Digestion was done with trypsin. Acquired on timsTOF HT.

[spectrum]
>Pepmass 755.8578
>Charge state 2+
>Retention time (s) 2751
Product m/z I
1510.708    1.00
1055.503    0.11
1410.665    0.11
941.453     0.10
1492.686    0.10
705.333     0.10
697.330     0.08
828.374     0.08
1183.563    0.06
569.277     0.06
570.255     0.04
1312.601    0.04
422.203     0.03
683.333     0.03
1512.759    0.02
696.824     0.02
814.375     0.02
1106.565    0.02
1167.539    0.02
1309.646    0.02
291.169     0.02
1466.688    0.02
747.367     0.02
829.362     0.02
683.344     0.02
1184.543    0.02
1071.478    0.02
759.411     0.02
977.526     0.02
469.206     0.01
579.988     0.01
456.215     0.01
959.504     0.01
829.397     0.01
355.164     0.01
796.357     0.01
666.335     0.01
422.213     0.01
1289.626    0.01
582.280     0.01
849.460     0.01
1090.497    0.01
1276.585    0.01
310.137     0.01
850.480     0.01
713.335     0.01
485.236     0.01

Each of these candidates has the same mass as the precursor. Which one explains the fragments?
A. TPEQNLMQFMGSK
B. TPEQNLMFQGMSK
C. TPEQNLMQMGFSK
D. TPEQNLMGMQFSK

Answer: A, TPEQNLMQFMGSK. Matched fragment ions of the b and y series: 14 for A, 12 for B, 12 for C and 11 for D.

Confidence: 0.99
Matched peaks:
- 291.169: y3
- 422.203: y4
- 569.277: y5
- 697.330: y6
- 828.374: y7
- 941.453: y8
- 1055.503: y9
- 1183.563: y10
- 1312.601: y11
- 705.333: y12++
- 456.215: b4
- 570.255: b5
- 683.333: b6
- 814.375: b7
- 696.824: y12-NH3++
- 310.137: b3-H2O
- 796.357: b7-H2O
- 1071.478: b9-H2O
- 1510.708: p
- 355.164: internal PEQ
- 469.206: internal PEQN
- 485.236: internal EQNL